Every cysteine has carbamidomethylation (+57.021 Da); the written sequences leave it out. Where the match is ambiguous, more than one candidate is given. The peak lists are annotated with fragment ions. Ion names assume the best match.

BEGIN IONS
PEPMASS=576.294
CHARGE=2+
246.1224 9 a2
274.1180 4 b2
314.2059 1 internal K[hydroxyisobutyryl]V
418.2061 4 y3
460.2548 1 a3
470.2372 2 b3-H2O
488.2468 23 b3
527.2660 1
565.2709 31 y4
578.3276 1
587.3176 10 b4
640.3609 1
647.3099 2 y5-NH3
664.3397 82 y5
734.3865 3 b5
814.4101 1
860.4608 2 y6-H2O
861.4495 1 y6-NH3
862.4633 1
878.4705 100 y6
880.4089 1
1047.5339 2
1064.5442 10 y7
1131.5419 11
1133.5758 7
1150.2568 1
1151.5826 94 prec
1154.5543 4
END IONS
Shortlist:
  SWK[hydroxyisobutyryl]VFNER, probability 90%
Formula: C53H78N14O15; Explained intensity: 92%; Protein's organism: Mus musculus; Measured neutral mass: 1150.573 Da; Residues whose order the peaks leave open: N6-R8

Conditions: The specimen is from Mus musculus. Sample details: material: kidney. Proteins were proteolysed with trypsin. Measured on timsTOF Pro. Fragment peaks have been charge-reduced to 1+ wherever their charge could be determined.